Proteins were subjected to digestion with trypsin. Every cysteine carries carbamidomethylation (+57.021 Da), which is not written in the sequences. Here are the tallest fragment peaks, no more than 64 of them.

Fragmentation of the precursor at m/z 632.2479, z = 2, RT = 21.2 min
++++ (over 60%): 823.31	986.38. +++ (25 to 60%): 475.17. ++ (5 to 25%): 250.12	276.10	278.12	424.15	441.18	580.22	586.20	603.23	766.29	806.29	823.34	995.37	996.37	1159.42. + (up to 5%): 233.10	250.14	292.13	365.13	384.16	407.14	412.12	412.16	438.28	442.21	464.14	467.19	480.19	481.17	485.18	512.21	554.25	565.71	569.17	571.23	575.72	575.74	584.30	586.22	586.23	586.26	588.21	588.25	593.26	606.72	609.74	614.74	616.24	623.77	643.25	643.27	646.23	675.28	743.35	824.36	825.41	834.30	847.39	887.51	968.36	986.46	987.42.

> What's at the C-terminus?
That is arginine (R).

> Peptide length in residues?
Number of residues: 9.

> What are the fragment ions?
250.12: a2, 292.13: int YQ, 384.16: int YYG, 412.16: y6++, 424.15: b3-NH3, 441.18: b3, 475.17: y3, 480.19: b4-H2O, 481.17: b4-NH3, 485.18: y7-NH3++, 586.20: y4-NH3, 603.23: y4, 643.25: b5-H2O, 766.29: y5, 806.29: y6-NH3, 823.31: y6, 986.38: y7

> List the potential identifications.
NYYGYQGY[Phospho]R (confidence 0.99)

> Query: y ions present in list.
y3, y4, y5, y6 and y7.

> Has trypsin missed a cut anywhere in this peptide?
None present.

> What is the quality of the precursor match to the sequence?
Compared with the calculated m/z (632.2452), the error amounts to +4.3 ppm.